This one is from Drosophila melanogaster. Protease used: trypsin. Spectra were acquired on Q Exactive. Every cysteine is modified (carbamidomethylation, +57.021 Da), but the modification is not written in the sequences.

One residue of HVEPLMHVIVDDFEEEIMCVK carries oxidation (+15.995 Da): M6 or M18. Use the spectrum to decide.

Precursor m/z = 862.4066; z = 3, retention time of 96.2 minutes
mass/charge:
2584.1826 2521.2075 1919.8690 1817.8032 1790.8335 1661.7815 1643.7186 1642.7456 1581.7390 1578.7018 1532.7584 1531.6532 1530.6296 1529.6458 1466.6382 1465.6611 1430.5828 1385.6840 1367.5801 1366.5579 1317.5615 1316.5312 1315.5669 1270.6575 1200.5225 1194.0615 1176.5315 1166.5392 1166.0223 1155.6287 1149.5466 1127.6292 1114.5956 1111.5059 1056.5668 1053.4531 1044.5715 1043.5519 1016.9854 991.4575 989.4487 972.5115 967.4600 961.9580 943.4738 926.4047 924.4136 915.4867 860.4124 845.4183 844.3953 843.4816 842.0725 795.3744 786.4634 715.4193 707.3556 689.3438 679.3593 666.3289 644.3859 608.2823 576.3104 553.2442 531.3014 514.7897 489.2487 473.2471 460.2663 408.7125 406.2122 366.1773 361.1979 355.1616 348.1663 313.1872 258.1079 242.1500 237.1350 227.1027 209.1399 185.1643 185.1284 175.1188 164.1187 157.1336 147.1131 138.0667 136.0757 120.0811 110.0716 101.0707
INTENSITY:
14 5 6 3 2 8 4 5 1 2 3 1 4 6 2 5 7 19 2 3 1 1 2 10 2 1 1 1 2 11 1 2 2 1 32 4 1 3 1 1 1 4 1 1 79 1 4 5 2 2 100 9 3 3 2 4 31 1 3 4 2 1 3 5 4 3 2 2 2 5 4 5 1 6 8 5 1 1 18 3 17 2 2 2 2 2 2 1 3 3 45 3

It is M18, and not M6, that fits b6 at 707.3556, b8 at 943.4738 and b9 at 1056.5668. Localized to M18: HVEPLMHVIVDDFEEEIM(+15.99)CVK.

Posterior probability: 0.99
Peaks accounted for:
110.07,H immonium
120.08,F immonium
147.11,y1
209.14,a2
227.10,internal EP
237.14,b2
348.17,b3-H2O
366.18,b3
406.21,y3
489.25,y4-CH4SO
553.24,y4
576.31,b5
666.33,y5
679.36,a6
689.34,b6-H2O
707.36,b6
795.37,y6
860.41,y7-CH4SO
915.49,a8
924.41,y7
943.47,b8
1016.99,b17++
1053.45,y8
1056.57,b9
1127.63,a10
1155.63,b10
1166.02,y19-H2O++
1166.54,y19-NH3++
1200.52,y9
1270.66,b11
1315.57,y10
1385.68,b12
1430.58,y11
1529.65,y12
1532.76,b13
1642.75,y13
1661.78,b14
1790.83,b15
1919.87,b16
Probably co-isolated: ALQLQGMYEVHVDSMDYPEQAAEGAALAVWR (4+, m/z 862.91): y1 175.12, b2 185.13, b3 313.19, y2 361.20, y3 460.27, y4 531.30, y5 644.39, y6 715.42, y7 786.46, y8 843.48, y11 1114.60, b16 1817.80